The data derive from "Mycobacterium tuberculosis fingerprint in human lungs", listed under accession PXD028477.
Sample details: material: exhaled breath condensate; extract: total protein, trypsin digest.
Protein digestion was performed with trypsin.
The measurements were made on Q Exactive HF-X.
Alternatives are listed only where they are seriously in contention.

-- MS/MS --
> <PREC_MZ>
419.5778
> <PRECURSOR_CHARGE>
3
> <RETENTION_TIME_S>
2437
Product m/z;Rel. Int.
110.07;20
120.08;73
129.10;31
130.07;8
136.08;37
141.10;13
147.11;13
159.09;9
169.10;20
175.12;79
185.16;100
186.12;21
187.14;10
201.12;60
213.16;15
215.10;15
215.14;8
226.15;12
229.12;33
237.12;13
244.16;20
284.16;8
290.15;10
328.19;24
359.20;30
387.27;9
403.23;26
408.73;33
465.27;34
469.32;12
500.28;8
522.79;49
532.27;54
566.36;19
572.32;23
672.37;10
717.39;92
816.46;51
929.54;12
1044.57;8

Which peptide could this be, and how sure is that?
{"IVDLVK(cam)ELDR": 0.90}

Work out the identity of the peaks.
y1 175.12
y2 290.15
y3 403.23
y4 532.27
y5 717.39
y5²⁺ 359.20
y6 816.46
y6²⁺ 408.73
y7 929.54
y7²⁺ 465.27
y8 1044.57
y8²⁺ 522.79
y9²⁺ 572.32
b2 213.16
b3 328.19
a2 185.16
internal DL-CO 201.12
internal VD 215.10
internal DL 229.12

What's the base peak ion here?
The ion at m/z 185.16 is a2, corresponding to the first 2 residues (IV), charge 1+, minus CO.